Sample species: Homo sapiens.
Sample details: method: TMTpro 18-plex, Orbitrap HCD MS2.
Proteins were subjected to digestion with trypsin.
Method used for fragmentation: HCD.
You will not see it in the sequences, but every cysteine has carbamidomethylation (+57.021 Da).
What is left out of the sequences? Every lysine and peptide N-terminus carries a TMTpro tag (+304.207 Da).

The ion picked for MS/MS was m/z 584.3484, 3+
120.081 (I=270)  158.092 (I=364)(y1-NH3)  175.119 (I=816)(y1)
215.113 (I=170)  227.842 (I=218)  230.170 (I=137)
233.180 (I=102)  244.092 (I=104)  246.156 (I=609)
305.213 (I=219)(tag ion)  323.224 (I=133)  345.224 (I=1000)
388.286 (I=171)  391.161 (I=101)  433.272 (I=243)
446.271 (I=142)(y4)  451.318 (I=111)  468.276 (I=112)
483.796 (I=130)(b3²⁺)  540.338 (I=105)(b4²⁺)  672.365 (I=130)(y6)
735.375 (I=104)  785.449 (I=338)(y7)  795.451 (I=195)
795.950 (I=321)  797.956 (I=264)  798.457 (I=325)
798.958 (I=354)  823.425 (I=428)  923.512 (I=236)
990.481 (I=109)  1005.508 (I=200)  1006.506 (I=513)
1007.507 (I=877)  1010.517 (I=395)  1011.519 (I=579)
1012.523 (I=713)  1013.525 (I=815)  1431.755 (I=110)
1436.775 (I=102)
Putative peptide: NKDLPESALR (strong)
Molecular formula: C64[13C]14H133N17[15N]4O23; Monoisotopic mass: 1750.0234 Da; Precursor mass error: -0.0 ppm; Explained intensity: 18%; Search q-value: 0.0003; Protein: Bifunctional purine biosynthesis protein ATIC (ATIC, P31939); Position in protein: 407-416; Taxon: Homo sapiens; Precursor neutral mass: 1750.023 Da; Order not shown by the fragments: N1-D3, P5-E6, S7-L9